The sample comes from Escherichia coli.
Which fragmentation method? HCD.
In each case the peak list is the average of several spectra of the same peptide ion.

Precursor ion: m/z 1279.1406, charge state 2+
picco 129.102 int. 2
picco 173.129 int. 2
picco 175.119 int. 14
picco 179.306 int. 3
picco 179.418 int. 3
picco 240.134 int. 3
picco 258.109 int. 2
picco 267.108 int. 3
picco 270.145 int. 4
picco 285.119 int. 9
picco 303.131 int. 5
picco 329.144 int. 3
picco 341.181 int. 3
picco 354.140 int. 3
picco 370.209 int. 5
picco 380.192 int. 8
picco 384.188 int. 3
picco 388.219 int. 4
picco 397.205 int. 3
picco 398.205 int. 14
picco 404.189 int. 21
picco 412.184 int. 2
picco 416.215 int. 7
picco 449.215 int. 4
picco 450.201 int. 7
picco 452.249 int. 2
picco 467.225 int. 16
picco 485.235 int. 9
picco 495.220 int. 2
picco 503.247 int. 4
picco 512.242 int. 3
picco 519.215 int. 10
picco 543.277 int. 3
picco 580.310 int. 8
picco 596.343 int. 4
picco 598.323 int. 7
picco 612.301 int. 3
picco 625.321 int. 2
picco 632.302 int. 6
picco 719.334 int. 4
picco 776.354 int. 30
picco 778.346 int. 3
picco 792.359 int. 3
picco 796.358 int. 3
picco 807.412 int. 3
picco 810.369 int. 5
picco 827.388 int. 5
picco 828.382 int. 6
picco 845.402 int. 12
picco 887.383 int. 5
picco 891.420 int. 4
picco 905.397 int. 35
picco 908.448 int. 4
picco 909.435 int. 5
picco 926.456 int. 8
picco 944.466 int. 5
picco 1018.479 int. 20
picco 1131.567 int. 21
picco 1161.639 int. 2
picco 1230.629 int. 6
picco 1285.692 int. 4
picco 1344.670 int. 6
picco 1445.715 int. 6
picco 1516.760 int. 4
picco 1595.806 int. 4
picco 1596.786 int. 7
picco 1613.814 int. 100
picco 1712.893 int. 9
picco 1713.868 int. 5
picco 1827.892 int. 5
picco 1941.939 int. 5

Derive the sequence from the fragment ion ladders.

The precursor at m/z 1279.1406, charge 2+, has a neutral mass of 2556.267 Da.

The y series is read from the C-terminus and starts from water plus a proton (19.018):
y1 175.119: +156.101 = R
y3 404.189: +229.070 = a gap (could be D + N, in either order)
y4 519.215: +115.026 = D
y5 632.302: +113.087 = L/I
y6 719.334: +87.032 = S
y7 776.354: +57.020 = G
y8 905.397: +129.043 = E
y9 1018.479: +113.082 = L/I
y10 1131.567: +113.088 = L/I
y11 1230.629: +99.062 = V
y12 1344.670: +114.041 = N
y13 1445.715: +101.045 = T
y14 1516.760: +71.045 = A
y15 1613.814: +97.054 = P
y16 1712.893: +99.079 = V
From the end of the y ladder to the whole peptide (MH+): 844.38 = a gap, left open

b ions in order from the N-terminus, measured from a proton (1.007):
b ion 303.131: +302.124 = a gap, left open
b ion 416.215: +113.084 = L/I
b ion 503.247: +87.032 = S
b ion 845.402: +342.155 = a gap, left open
b ion 944.466: +99.064 = V

Together the steps give (302.124 Da)LS(342.155 Da)VPATNVLLEGSLD(229.070 Da)R, with each open stretch written as its mass. Read L as L or I.

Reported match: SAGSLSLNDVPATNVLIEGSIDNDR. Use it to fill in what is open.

SAGS accounts for the 302.124 gap (calc. 302.123).
LND accounts for the 342.155 gap (calc. 342.154).
ND accounts for the 229.070 gap (calc. 229.070).
Peptide mass: 2556.267 Da (calculated).

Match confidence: confident, 99%
Fragment matches: 175.119 is y1 +R, 404.189 is y3 +ND, 519.215 is y4 +D, 632.302 is y5 +I, 719.334 is y6 +S, 776.354 is y7 +G, 905.397 is y8 +E, 1018.479 is y9 +I, 1131.567 is y10 +L, 1230.629 is y11 +V, 1344.670 is y12 +N, 1445.715 is y13 +T, 1516.760 is y14 +A, 1613.814 is y15 +P, 807.412 is y15^2+, 1712.893 is y16 +V, 1827.892 is y17 +D, 1941.939 is y18 +N, 303.131 is b4, 416.215 is b5 +L, 503.247 is b6 +S, 845.402 is b9 +LND, 944.466 is b10 +V, 887.383 is y8-18, 1595.806 is y15-18, 1596.786 is y15-17, 285.119 is b4-18, 398.205 is b5-18, 485.235 is b6-18, 598.323 is b7-18, 827.388 is b9-18, 828.382 is b9-17, 926.456 is b10-18, 388.219 is a5, 270.145 is internal-PAT, 329.144 is internal-NDV, 384.188 is internal-PATN, 596.343 is internal-PATNVL, 1713.868 is y16 isotope